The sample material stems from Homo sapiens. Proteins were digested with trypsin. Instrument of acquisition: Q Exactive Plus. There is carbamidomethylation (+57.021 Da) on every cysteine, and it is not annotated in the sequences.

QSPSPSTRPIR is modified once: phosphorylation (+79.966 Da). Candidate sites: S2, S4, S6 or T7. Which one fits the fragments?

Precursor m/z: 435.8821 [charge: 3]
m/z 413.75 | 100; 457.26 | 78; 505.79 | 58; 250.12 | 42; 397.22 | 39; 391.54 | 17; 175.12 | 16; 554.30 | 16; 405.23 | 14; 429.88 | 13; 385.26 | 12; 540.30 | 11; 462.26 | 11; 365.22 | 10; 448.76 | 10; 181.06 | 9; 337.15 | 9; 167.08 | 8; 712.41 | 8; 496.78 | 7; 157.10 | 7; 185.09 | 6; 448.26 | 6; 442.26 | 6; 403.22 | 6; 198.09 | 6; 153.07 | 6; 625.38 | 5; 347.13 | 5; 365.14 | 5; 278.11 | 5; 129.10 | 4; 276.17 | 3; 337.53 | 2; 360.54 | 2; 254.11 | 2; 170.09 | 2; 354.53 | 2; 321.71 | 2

A fit to y8^2 at 457.26 and y9^2 at 505.79 is obtained with S2 and not with S4. The ions y7^2 at 413.75, y8^2 at 457.26 and y9^2 at 505.79 fit S2 and not S6. For y7^2 at 413.75, y8^2 at 457.26 and y9^2 at 505.79, S2 gives a match and placement on T7 gives none. S2 bears the modification, and the peptide is QS[Phospho]PSPSTRPIR.

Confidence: secure
Interpreted peaks:
157.10: int. PS-28
167.08: int. PS-18
175.12: y1
185.09: int. PS
198.09: b2-98
321.71: y5^2
337.53: y9^3
365.22: y6^2
385.26: y3
403.22: precursor-98^3
405.23: y7-17^2
413.75: y7^2
429.88: precursor-18^3
448.26: y8-18^2
457.26: y8^2
496.78: y9-18^2
505.79: y9^2
540.30: y10-98^2
625.38: y5-17
712.41: y6-17